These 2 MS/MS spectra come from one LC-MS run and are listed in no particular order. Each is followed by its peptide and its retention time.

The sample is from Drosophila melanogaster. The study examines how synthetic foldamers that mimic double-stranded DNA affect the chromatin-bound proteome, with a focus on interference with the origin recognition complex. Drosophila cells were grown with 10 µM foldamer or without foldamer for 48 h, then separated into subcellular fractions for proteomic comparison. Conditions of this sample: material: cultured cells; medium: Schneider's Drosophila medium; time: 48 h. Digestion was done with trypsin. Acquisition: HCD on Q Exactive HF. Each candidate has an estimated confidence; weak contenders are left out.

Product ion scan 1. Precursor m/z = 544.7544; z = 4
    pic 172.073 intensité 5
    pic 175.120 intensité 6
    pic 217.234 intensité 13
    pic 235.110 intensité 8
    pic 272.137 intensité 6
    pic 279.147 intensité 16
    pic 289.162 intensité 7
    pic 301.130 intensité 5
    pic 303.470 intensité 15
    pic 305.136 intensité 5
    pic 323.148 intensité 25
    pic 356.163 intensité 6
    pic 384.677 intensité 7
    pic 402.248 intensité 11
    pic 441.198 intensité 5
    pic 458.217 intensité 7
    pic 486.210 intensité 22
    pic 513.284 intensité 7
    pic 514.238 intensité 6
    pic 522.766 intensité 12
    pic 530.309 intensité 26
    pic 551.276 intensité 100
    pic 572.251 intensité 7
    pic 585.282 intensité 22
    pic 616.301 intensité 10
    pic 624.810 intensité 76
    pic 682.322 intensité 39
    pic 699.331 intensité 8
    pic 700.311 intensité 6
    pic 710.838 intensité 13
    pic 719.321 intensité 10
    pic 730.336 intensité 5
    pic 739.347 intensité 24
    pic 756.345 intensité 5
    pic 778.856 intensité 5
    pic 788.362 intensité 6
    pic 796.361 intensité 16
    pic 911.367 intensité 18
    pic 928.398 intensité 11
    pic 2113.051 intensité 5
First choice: ANHYVNGGDFGNREDQINR, near certain
Identified fragments: {"internal NG": 172.073, "y1": 175.120, "y2-NH3": 272.137, "y2": 289.162, "internal HY": 301.130, "b3-H2O": 305.136, "b3": 323.148, "y3": 402.248, "a4": 458.217, "b4": 486.210, "y4-NH3": 513.284, "y8 2+": 522.766, "y4": 530.309, "y9 2+": 551.276, "b5": 585.282, "y10-NH3 2+": 616.301, "y10 2+": 624.810, "y11 2+": 682.322, "b6": 699.331, "y12 2+": 710.838, "y13-H2O 2+": 730.336, "y13 2+": 739.347, "b7": 756.345, "y14 2+": 796.361, "b9-NH3": 911.367, "b9": 928.398}
Eluted at 31.7 min

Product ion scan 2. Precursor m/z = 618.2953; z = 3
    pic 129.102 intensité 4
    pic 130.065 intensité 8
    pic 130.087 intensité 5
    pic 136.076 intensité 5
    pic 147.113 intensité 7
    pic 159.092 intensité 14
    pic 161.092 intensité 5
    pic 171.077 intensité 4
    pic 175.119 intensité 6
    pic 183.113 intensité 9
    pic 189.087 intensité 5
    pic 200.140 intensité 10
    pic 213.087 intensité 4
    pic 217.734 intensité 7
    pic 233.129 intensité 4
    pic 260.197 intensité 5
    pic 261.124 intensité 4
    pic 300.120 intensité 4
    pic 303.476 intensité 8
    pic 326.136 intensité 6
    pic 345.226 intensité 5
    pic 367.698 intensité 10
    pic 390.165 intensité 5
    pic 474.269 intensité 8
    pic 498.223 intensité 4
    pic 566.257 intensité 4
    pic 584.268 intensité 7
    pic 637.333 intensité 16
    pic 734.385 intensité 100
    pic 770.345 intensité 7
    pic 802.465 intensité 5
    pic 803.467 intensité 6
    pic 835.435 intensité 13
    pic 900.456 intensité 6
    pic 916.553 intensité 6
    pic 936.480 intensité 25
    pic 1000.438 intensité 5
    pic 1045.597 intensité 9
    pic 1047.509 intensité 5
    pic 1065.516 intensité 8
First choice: QVDATSWETTPYEVAR, near certain
Identified fragments: {"immonium Y": 136.076, "immonium W": 159.092, "internal TS-CO": 161.092, "internal TS-H2O": 171.077, "y1": 175.119, "internal TS": 189.087, "a2": 200.140, "internal PY-CO": 233.129, "internal PY": 261.124, "b3-NH3": 326.136, "y3": 345.226, "y6 2+": 367.698, "internal PYE": 390.165, "y4": 474.269, "b5-NH3": 498.223, "b6-H2O": 584.268, "y5": 637.333, "y6": 734.385, "b7-H2O": 770.345, "y7": 835.435, "y8": 936.480, "b9-H2O": 1000.438, "y9-H2O": 1047.509, "y9": 1065.516}
Eluted at 49.4 min